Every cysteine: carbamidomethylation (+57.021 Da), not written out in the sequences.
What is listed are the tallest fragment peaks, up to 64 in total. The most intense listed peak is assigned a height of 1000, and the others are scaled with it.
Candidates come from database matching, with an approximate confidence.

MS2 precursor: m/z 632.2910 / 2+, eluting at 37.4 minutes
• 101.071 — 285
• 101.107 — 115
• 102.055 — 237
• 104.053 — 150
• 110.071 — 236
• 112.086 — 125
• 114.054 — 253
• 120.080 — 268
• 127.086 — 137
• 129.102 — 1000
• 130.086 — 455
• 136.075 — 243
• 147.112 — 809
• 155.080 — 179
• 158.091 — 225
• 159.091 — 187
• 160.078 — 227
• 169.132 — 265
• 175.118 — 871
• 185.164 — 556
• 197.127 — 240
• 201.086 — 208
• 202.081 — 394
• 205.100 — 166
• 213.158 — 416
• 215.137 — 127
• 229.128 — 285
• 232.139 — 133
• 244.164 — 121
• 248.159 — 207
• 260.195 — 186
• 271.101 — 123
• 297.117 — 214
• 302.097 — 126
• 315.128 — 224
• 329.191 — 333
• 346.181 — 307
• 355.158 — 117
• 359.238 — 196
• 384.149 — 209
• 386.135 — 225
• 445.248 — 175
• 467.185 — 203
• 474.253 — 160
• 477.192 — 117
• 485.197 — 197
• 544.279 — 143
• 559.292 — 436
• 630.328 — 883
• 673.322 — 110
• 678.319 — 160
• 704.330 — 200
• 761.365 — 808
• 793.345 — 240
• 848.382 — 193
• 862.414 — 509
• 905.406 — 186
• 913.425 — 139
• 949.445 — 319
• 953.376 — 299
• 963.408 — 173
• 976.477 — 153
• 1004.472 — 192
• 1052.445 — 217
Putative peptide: [Acetyl]-ASNSTMANVNGR
Estimated confidence: high, 99%
Competing matches: n/a
Mods: acetylation on the N-terminus; Calculated monoisotopic mass: 1262.5673 Da; Matched intensity: 36%; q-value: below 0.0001; Protein match: Adenylosuccinate synthetase (adssl, A0A671TQW3); Order taken from the database: none
Identified fragments: {"630.328": "y6", "175.118": "y1", "761.365": "y7", "862.414": "y8", "559.292": "y5", "949.445": "y9", "346.181": "y3", "114.054": "b1", "158.091": "y1-NH3", "315.128": "b3", "297.117": "b3-H2O", "384.149": "b4-H2O", "201.086": "b2", "485.197": "b5-H2O", "445.248": "y4", "104.053": "imm. M", "232.139": "y2", "112.086": "imm. R-NH3"}

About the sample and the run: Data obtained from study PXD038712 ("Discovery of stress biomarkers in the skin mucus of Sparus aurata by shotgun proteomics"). Organism of origin: Sparus aurata. Sample conditions: material: skin mucus; treatment: hypoxia. Proteins were digested with trypsin. These spectra were measured on Q Exactive.